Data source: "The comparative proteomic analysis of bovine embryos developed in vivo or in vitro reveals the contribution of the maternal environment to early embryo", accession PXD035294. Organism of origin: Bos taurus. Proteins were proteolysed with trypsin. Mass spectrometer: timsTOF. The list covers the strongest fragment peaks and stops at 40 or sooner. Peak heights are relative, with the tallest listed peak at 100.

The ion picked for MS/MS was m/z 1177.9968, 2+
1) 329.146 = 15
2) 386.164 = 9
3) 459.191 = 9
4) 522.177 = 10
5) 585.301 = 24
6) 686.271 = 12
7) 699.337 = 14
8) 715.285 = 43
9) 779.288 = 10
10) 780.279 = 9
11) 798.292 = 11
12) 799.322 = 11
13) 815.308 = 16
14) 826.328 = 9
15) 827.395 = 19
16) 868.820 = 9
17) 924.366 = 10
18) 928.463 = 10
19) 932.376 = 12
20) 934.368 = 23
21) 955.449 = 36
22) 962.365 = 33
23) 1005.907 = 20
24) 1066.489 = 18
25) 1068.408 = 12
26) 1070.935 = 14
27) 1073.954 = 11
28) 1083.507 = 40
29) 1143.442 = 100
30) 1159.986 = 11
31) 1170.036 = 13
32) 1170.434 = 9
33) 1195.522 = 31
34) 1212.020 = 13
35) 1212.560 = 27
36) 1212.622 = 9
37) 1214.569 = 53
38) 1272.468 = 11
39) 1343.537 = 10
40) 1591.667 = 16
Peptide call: QSQIQNQQGAEPDSEQEEFY 90%
Mods: none; Molecular formula: C98H143N27O41; Calculated monoisotopic mass: 2353.9935 Da; Share of listed intensity explained: 53%; Bond coverage: 9 of 19; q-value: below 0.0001; Protein: DNA ligase (LIG1, A0A3S5ZPU0); Observed mass: 2353.979 Da; Order not fixed by the main ion series: Q1-Q5, P12-E15, Q16-E18, F19-Y20
Peak annotations:
1) 329.146 = 15 y2
2) 386.164 = 9 int QGAE
3) 459.191 = 9 none
4) 522.177 = 10 none
5) 585.301 = 24 b5
6) 686.271 = 12 none
7) 699.337 = 14 b6
8) 715.285 = 43 y5
9) 779.288 = 10 none
10) 780.279 = 9 none
11) 798.292 = 11 none
12) 799.322 = 11 none
13) 815.308 = 16 none
14) 826.328 = 9 y6-H2O
15) 827.395 = 19 b7
16) 868.820 = 9 none
17) 924.366 = 10 none
18) 928.463 = 10 none
19) 932.376 = 12 none
20) 934.368 = 23 none
21) 955.449 = 36 b8
22) 962.365 = 33 none
23) 1005.907 = 20 none
24) 1066.489 = 18 b10-NH3
25) 1068.408 = 12 none
26) 1070.935 = 14 none
27) 1073.954 = 11 none
28) 1083.507 = 40 b10
29) 1143.442 = 100 y9
30) 1159.986 = 11 none
31) 1170.036 = 13 none
32) 1170.434 = 9 none
33) 1195.522 = 31 b11-NH3
34) 1212.020 = 13 none
35) 1212.560 = 27 b11
36) 1212.622 = 9 none
37) 1214.569 = 53 none
38) 1272.468 = 11 y10
39) 1343.537 = 10 y11
40) 1591.667 = 16 none